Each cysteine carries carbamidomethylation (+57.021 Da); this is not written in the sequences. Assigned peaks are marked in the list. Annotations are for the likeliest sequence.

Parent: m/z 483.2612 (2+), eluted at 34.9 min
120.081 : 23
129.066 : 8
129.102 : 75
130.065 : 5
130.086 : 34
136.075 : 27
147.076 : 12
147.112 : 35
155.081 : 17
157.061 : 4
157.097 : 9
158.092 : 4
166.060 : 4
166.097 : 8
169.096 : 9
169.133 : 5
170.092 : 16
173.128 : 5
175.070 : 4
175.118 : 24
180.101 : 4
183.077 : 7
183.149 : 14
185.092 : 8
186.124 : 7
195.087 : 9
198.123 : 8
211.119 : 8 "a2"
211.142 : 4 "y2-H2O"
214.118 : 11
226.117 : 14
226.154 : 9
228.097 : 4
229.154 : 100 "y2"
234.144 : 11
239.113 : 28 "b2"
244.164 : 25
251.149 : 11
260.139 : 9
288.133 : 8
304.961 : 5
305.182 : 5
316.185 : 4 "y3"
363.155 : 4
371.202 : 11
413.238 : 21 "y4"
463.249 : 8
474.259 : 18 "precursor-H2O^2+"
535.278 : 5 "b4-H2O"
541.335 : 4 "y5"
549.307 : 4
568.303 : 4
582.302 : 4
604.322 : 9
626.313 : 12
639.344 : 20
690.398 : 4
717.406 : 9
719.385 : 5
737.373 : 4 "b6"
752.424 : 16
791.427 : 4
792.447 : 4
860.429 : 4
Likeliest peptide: HTWKPSPL (prob. 98%)
Monoisotopic mass: 964.5131 Da
Precursor mass error: -5.4 ppm
Bond coverage: 5 of 7
Protein: Mitochondrial fission regulator 1-like (Mtfr1l, Q9CWE0)
Position in protein: 85-92
Precursor neutral mass: 964.508 Da

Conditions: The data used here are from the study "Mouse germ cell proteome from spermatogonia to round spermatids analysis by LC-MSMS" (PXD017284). Source organism: Mus musculus. Experimental condition: material: male germ cells; fraction: fraction 4. The protease here was trypsin. Acquisition: HCD on Q Exactive HF.